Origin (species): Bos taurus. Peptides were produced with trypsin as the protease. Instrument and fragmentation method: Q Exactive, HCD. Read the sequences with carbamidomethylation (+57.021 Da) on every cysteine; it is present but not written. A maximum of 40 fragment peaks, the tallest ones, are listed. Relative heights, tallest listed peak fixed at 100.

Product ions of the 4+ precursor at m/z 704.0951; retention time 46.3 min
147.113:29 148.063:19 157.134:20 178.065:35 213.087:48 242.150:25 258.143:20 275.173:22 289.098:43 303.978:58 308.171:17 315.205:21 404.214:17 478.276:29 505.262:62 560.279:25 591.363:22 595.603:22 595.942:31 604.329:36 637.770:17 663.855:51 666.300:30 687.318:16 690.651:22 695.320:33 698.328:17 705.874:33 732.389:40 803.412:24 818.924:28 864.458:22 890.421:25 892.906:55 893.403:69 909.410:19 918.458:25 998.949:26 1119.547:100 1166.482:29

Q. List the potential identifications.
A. LGHGLLSGEYSKPAPESGDGEQVTEQK
Confidence: very high, 99%

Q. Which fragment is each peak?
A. y1 147.113; y2-NH3 258.143; y2 275.173; b3 308.171; y3 404.214; b5 478.276; y4 505.262; b6 591.363; y5 604.329; b14++ 705.874; y6 732.389; b16++ 818.924; b9 864.458; y8 918.458

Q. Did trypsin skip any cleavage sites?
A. Zero missed sites.